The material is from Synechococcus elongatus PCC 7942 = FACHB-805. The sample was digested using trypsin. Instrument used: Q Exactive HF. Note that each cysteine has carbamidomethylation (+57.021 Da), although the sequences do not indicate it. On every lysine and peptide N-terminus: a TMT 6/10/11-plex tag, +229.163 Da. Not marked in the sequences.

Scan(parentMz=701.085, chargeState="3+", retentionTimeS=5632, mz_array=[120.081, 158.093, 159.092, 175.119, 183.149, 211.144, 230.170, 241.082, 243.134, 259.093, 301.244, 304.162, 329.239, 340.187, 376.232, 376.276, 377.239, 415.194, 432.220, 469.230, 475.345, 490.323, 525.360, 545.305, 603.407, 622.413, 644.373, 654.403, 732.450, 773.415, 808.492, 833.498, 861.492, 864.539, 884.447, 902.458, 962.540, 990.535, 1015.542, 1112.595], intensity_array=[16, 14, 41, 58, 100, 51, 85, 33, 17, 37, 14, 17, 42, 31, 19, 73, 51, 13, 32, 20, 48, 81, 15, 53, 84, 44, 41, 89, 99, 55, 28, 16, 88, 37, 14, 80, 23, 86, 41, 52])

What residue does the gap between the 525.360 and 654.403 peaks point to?
Taking the difference yields 129.043, in agreement with glutamate (E), residue mass 129.043.

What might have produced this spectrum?
VPVEPLLSTQWFVK
Certainty: 0.99
Competing matches: nothing close

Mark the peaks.
b4 = 654.403, whole tag = 230.170, y1 = 376.276, y2 = 475.345, y3 = 622.413, b1 = 329.239, imm(W) = 159.092, b6 = 864.539, int. EPL = 340.187, y4 = 808.492, imm(F) = 120.081, b3 = 525.360, a1 = 301.244
Likely also present: FLLEEEPLEEVLQER, 3+, precursor 701.38. Ions: y1 = 175.119, y2 = 304.162, y3 = 432.220, b2 = 490.323, y4 = 545.305, b3 = 603.407, y5 = 644.373, b4 = 732.450, y6 = 773.415, b5 = 861.492, y7 = 902.458, b6 = 990.535, y8 = 1015.542, y9 = 1112.595